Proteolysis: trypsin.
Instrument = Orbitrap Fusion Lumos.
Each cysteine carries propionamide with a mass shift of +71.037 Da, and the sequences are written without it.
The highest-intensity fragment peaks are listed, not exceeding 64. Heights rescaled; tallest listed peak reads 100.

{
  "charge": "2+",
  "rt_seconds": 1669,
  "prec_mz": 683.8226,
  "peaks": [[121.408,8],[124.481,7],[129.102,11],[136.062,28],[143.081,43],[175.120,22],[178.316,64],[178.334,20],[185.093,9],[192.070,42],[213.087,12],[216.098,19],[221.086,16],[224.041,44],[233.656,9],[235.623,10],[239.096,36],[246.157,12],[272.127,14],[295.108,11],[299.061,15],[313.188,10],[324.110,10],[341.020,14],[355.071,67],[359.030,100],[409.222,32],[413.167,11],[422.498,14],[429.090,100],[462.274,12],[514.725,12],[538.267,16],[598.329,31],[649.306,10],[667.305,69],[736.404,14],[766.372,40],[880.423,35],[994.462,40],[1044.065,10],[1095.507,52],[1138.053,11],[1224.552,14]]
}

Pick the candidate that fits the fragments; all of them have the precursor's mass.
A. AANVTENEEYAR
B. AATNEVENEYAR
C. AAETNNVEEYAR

C, sequence AAETNNVEEYAR. The number of matched b and y ions is 7 for A, 7 for B and 12 for C.

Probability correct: 90%
Explained peaks:
mz,ion
175.120,y1
246.157,y2
409.222,y3
538.267,y4
667.305,y5
766.372,y6
880.423,y7
994.462,y8
1095.507,y9
1224.552,y10
143.081,b2
272.127,b3
649.306,y5-18